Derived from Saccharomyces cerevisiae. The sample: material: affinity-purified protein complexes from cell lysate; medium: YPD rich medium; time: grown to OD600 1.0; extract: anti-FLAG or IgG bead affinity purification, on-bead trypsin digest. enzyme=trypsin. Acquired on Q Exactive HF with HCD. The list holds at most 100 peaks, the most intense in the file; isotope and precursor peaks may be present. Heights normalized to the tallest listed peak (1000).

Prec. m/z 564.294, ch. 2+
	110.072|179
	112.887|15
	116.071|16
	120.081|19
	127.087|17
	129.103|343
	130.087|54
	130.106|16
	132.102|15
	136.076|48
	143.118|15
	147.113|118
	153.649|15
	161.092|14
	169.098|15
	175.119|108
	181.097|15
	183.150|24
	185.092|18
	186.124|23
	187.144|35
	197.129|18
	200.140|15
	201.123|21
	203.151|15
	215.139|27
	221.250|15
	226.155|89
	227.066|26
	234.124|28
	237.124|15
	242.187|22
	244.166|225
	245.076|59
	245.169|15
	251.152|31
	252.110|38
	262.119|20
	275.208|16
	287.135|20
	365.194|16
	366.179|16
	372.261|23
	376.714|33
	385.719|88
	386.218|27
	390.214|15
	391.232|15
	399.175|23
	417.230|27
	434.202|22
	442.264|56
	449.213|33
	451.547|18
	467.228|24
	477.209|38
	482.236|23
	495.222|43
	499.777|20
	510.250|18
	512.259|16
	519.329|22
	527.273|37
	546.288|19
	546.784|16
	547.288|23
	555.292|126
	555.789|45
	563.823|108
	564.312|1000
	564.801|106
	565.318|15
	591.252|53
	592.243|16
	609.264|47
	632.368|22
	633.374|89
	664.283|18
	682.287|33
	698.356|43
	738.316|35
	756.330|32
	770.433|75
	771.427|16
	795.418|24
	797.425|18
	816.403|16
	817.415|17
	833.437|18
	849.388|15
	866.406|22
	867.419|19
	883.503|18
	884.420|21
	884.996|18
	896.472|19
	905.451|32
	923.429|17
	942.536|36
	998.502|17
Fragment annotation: 147.113 = y1 | 244.166 = y2 | 372.261 = y3 | 519.329 = y4 | 633.374 = y5 | 770.433 = y6 | 385.719 = y6^2+ | 442.264 = y7^2+ | 499.777 = y8^2+ | 245.076 = b2 | 495.222 = b4 | 609.264 = b5 | 756.330 = b6 | 884.420 = b7 | 129.103 = y1-18 | 130.087 = y1-17 | 226.155 = y2-18 | 227.066 = b2-18 | 477.209 = b4-18 | 591.252 = b5-18 | 592.243 = b5-17 | 738.316 = b6-18 | 866.406 = b7-18 | 434.202 = b7-17^2+ | 482.236 = b8-18^2+ | 467.228 = a4 | 555.292 = precursor-18^2+ | 234.124 = NF-28 internal | 251.152 = IH internal | 252.110 = HN internal | 262.119 = NF internal | 365.194 = IHN internal | 366.179 = DIH internal | 390.214 = NFK internal | 399.175 = HNF internal | 512.259 = IHNF internal | 527.273 = HNFK internal | 110.072 = imm H | 120.081 = imm F | 130.106 = y1-18 iso1 | 245.169 = y2 iso1 | 386.218 = y6^2+ iso1 | 555.789 = precursor-18^2+ iso1
Ranking:
- EDIHNFKPK (prob. 0.99)
Chemical formula: C51H78N14O15 | Theoretical neutral mass: 1126.5771 Da | Backbone bonds with an ion: 8 of 8 | Source protein: Asparagine synthetase [glutamine-hydrolyzing] 2 (ASN2, P49090) | Location: 11-19 | Taxon: Saccharomyces cerevisiae | Termini: one end was not made by the enzyme | Order not fixed by the main ion series: none